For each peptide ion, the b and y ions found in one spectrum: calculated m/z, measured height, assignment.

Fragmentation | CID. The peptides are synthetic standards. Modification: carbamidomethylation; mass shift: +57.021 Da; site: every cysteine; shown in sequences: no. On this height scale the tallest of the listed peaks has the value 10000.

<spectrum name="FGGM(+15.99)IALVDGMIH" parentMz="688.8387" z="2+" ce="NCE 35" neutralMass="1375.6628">
<mz>205.097 262.119 269.161 392.705 400.201 409.154 457.223 484.765 522.238 558.283 572.250 586.794 593.275 615.305 671.318 706.359 784.402 805.428 855.439 920.455 968.523 977.476 1108.517 1115.559 1172.580 1221.601 1229.602</mz>
<intensity>204 1327 714 1327 306 2245 2959 306 2959 1122 7651 1327 3264 714 8267 2551 7451 4185 10000 1735 3062 306 816 306 306 1837 204</intensity>
<assignment>"b2" "b3" "y2" "y7++" "y3" "b4" "y4" "y9++" "b5" "y10++" "y5" "y11++" "b6" "y12++" "y6" "b7" "y7" "b8" "y8" "b9" "y9" "b10" "b11" "y10" "y11" "b12" "y12"</assignment>
</spectrum>

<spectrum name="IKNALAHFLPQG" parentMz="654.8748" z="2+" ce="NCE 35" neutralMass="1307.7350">
<mz>242.186 301.151 356.229 414.235 427.266 504.803 540.350 553.329 561.303 598.333 611.388 617.359 698.362 748.446 769.399 882.483 895.515 953.520 1008.599 1067.563 1105.652</mz>
<intensity>200 4500 100 700 200 100 700 700 900 500 1400 4600 1100 800 900 500 1100 300 10000 1200 200</intensity>
<assignment>"b2" "y3" "b3" "y4" "b4" "b9++" "b5" "b10++" "y5" "y11++" "b6" "b11++" "y6" "b7" "y7" "y8" "b8" "y9" "b9" "y10" "b10"</assignment>
</spectrum>

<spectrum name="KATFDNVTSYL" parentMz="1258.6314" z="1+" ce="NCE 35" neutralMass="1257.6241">
<mz>448.255 563.282 677.325 696.356 776.394 877.441 964.473 1059.499 1127.537 1130.536</mz>
<intensity>200 2000 400 200 3301 2300 3101 200 10000 200</intensity>
<assignment>"b4" "b5" "b6" "y6" "b7" "b8" "b9" "y9" "b10" "y10"</assignment>
</spectrum>

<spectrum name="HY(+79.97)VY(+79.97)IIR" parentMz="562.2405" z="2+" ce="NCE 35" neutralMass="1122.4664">
<mz>175.119 288.203 372.196 381.096 401.287 418.643 475.185 480.164 493.711 644.317 723.194 743.385 836.278 949.362 986.415</mz>
<intensity>1400 1600 100 5801 700 200 200 1000 300 1700 1000 8901 3201 3999 10000</intensity>
<assignment>"y1" "y2" "y5++" "b2" "y3" "b5++" "b6++" "b3" "y6++" "y4" "b4" "y5" "b5" "b6" "y6"</assignment>
</spectrum>

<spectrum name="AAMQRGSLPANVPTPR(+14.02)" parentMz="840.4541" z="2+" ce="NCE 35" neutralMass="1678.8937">
<mz>274.122 286.187 402.181 408.213 456.740 484.288 489.790 492.258 533.306 549.280 558.282 583.356 598.814 615.303 639.867 647.340 697.399 702.335 703.897 746.390 768.436 769.417 804.936 815.419 865.489 912.472 978.573 983.509 1065.605 1097.552 1122.627 1196.620 1293.673 1394.721 1406.786 1491.774</mz>
<intensity>100 600 400 200 200 2900 300 200 300 300 2100 1100 700 300 500 200 1100 900 1000 400 500 1100 500 4099 8398 200 1899 700 1200 2500 6099 10000 200 3301 100 300</intensity>
<assignment>"b3" "y2" "b4" "b8++" "b9++" "y4" "y9++" "b10++" "y10++" "b11++" "b5" "y5" "b12++" "b6" "y12++" "b13++" "y6" "b7" "y13++" "b15++" "y7" "y14++" "y15++" "b8" "y8" "b9" "y9" "b10" "y10" "b11" "y11" "b12" "b13" "b14" "y13" "b15"</assignment>
</spectrum>

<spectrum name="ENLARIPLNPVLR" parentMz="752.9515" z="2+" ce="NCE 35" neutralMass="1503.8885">
<mz>244.093 288.203 357.177 428.214 454.272 484.324 511.293 539.348 559.819 574.867 584.315 598.367 609.354 631.409 665.896 688.430 697.399 711.451 794.452 808.504 907.536 921.588 1021.579 1217.700 1330.784</mz>
<intensity>200 200 400 200 200 1300 600 400 700 400 1899 500 300 600 300 10000 1200 400 200 8901 700 3501 3201 800 2100</intensity>
<assignment>"b2" "y2" "b3" "b4" "b8++" "y4" "b9++" "y9++" "b10++" "y10++" "b5" "y5" "b11++" "y11++" "b12++" "y12++" "b6" "y6" "b7" "y7" "b8" "y8" "b9" "b11" "b12"</assignment>
</spectrum>

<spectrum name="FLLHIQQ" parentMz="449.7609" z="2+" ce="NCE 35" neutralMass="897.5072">
<mz>147.076 261.160 263.143 275.135 312.697 319.685 374.244 376.726 388.219 511.303 525.278 624.387 638.362 751.446 752.445</mz>
<intensity>3201 4299 100 600 100 200 700 2000 800 1100 1100 2100 8901 700 10000</intensity>
<assignment>"y1" "b2" "y4++" "y2" "b5++" "y5++" "b3" "b6++" "y3" "b4" "y4" "b5" "y5" "y6" "b6"</assignment>
</spectrum>